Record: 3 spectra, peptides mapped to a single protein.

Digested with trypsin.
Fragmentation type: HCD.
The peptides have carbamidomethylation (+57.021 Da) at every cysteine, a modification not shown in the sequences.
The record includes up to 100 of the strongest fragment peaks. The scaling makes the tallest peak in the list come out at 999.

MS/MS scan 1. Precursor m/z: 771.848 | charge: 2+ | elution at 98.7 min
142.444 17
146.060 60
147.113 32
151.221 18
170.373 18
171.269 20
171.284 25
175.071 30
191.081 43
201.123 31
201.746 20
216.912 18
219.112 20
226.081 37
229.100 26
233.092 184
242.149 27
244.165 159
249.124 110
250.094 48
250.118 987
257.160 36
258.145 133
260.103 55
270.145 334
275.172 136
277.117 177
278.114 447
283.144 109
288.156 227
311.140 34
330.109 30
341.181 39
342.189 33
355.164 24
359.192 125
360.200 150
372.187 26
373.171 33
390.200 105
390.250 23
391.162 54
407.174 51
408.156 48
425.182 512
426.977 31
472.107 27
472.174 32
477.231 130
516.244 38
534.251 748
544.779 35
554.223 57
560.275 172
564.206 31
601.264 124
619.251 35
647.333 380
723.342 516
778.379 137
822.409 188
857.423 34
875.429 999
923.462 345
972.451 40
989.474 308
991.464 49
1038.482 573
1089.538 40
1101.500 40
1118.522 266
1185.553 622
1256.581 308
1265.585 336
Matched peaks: 147.113 y_1; 275.172 y_2; 390.200 y_3; 477.231 y_4; 534.251 y_5; 647.333 y_6; 778.379 y_7; 875.429 y_8; 989.474 y_9; 1118.522 y_10; 1265.585 y_11; 278.114 b_2; 425.182 b_3; 554.223 b_4; 257.160 y_2-H2O; 258.145 y_2-NH3; 372.187 y_3-H2O; 373.171 y_3-NH3; 516.244 y_5-H2O; 857.423 y_8-H2O; 972.451 y_9-NH3; 260.103 b_2-H2O; 407.174 b_3-H2O; 408.156 b_3-NH3; 250.118 a_2; 229.100 PM internal; 249.124 FE-CO internal; 277.117 FE internal; 283.144 YF-CO internal; 311.140 YF internal; 391.162 FEN internal; 601.264 PMIGSD internal
Proposed peptides:
1. NYFENPMIGSDQK 99%
Further peaks fit a co-eluting peptide: SSLAFDTVYAEGQR (2+, m/z 772.37): 175.071 b_2; 288.156 b_3; 359.192 b_4; 360.200 y_3; 560.275 y_5; 723.342 y_6; 822.409 y_7; 923.462 y_8; 1038.482 y_9; 1185.553 y_10

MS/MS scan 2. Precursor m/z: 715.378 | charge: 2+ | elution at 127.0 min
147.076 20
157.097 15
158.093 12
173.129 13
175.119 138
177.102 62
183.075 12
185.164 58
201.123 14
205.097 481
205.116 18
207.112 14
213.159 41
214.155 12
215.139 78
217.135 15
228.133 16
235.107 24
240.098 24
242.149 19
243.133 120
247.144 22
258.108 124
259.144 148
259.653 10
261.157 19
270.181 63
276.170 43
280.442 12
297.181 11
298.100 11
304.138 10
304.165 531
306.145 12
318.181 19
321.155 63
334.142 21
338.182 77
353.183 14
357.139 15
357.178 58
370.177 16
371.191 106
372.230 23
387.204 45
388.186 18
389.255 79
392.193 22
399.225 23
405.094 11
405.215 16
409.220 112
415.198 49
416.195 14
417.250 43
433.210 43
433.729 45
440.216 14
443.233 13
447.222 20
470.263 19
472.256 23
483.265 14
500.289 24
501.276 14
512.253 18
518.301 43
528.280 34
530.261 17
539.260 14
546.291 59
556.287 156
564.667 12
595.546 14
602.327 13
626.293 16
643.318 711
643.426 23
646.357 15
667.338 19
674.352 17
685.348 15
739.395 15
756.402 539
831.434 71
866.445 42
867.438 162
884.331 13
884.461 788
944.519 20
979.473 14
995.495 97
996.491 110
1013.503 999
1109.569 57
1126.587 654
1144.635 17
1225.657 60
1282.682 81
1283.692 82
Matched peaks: 175.119 y_1; 338.182 y_2; 409.220 y_3; 556.287 y_4; 643.318 y_5; 756.402 y_6; 884.461 y_7; 1013.503 y_8; 1126.587 y_9; 1225.657 y_10; 1282.682 y_11; 205.097 b_2; 304.165 b_3; 417.250 b_4; 546.291 b_5; 674.352 b_6; 158.093 y_1-NH3; 321.155 y_2-NH3; 392.193 y_3-NH3; 539.260 y_4-NH3; 626.293 y_5-NH3; 866.445 y_7-H2O; 867.438 y_7-NH3; 433.729 y_7-H2O^2; 995.495 y_8-H2O; 1109.569 y_9-NH3; 528.280 b_5-H2O; 177.102 a_2; 276.170 a_3; 389.255 a_4; 518.301 a_5; 646.357 a_6; 157.097 GV internal; 173.129 IS-CO internal; 185.164 VL-CO internal; 201.123 IS internal; 207.112 SF-CO internal; 213.159 VL internal; 214.155 QI-CO internal; 215.139 LE-CO internal; 235.107 SF internal; 240.098 EQ-H2O internal; 242.149 QI internal; 243.133 LE internal; 258.108 EQ internal; 270.181 GVL internal; 306.145 SFA internal; 353.183 LEQ-H2O internal; 371.191 LEQ internal; 399.225 GVLE internal; 470.263 VLEQ internal; 996.491 y_8-H2O+i; 1283.692 y_11+i
Proposed peptides:
1. FGVLEQISFAYR 99%

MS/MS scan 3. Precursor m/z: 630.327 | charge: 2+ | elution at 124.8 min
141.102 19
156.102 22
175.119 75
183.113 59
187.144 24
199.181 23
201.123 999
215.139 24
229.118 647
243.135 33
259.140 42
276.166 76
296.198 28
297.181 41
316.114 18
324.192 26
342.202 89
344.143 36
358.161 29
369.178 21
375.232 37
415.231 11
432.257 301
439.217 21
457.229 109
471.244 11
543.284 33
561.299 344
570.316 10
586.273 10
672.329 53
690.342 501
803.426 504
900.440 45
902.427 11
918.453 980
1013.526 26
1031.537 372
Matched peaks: 175.119 y_1; 276.166 y_2; 375.232 y_3; 432.257 y_4; 561.299 y_5; 690.342 y_6; 803.426 y_7; 918.453 y_8; 1031.537 y_9; 229.118 b_2; 342.202 b_3; 457.229 b_4; 570.316 b_5; 259.140 y_2-NH3; 415.231 y_4-NH3; 543.284 y_5-H2O; 672.329 y_6-H2O; 900.440 y_8-H2O; 1013.526 y_9-H2O; 324.192 b_3-H2O; 439.217 b_4-H2O; 201.123 a_2; 215.139 LE-CO internal; 243.135 LE internal; 316.114 EEG internal; 358.161 DLE internal; 471.244 LDLE internal
Proposed peptides:
1. DLLDLEEGVTR 99%

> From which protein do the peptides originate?
ATP synthase subunit delta (atpH, Q6MGM4, Bdellovibrio bacteriovorus).

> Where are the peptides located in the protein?
NYFENPMIGSDQK (46-58), FGVLEQISFAYR (88-99), DLLDLEEGVTR (100-110).

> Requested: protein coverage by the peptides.
That is 36 of 182 residues, so 20%.